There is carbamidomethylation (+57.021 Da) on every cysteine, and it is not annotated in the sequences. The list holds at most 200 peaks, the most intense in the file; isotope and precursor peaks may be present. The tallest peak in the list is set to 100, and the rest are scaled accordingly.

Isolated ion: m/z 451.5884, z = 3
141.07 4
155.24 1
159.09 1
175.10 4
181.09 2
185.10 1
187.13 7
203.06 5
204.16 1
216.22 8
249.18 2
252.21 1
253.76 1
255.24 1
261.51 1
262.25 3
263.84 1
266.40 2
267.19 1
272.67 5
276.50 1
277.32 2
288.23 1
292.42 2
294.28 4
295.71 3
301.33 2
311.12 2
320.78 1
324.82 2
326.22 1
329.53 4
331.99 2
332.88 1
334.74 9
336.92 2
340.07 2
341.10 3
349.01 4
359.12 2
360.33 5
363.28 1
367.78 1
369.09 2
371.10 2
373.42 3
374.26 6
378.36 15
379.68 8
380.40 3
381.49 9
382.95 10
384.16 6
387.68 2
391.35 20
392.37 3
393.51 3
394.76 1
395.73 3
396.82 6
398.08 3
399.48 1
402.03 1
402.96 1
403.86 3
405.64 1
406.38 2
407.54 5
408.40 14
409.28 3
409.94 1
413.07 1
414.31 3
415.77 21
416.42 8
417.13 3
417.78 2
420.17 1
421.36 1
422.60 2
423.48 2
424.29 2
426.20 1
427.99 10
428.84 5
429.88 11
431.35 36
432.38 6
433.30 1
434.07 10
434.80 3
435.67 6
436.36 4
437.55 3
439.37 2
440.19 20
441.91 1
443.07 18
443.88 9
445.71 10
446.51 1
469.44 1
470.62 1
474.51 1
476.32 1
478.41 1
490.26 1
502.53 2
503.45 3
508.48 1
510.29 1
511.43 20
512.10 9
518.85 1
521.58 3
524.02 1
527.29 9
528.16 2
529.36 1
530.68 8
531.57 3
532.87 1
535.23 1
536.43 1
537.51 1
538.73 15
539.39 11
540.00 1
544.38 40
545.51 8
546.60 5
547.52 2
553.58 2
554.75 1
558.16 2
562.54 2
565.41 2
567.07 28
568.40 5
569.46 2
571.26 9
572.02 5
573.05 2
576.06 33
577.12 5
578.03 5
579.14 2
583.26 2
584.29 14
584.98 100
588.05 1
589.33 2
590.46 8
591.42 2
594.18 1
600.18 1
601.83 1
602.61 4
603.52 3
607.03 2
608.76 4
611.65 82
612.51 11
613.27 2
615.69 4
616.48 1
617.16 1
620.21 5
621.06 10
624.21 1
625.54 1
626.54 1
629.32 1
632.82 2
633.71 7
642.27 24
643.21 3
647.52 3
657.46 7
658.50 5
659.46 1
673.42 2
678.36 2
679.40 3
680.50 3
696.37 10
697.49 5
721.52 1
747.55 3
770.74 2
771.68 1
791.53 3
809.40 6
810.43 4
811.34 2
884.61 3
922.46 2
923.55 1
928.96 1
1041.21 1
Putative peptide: MAEHNLLLHLR(+6.02) (confidence 0.99)
Modifications: a heavy SILAC label on R11
Chemical formula: C53[13C]6H99N19O15S
Calculated mass: 1351.7490 Da
Mass error: -4.2 ppm
Cleavages seen: 9 of 10
From protein: Endoribonuclease LACTB2 (Lactb2, Q99KR3)
Residues: 256-266
Precursor neutral mass: 1351.743 Da
Order not fixed by the main ion series: N5-L6
Peak identities: 181.09 y1, 294.28 y2, 431.35 y3, 216.22 y3 2+, 544.38 y4, 657.46 y5, 884.61 y7, 443.07 y7 2+, 511.43 y8 2+, 576.06 y9 2+, 611.65 y10 2+, 203.06 b2, 696.37 b6, 809.40 b7, 527.29 y4-NH3, 567.07 y9-H2O 2+, 175.10 a2, 445.71 precursor-H2O 3+, 432.38 y3 isotope, 528.16 y4-NH3 isotope, 545.51 y4 isotope, 697.49 b6 isotope, 810.43 b7 isotope

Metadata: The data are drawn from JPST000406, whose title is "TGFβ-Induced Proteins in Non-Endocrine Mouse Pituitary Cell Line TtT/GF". Source species: Mus musculus. Experimental condition: strain: TtT/GF; material: cultured cells; silac mix: vehicle (light) and TGFβ (heavy); fraction: fraction 15. Digestion was done with trypsin. What were the spectra measured on? LTQ Orbitrap. Fragment tolerance: 0.5 m/z.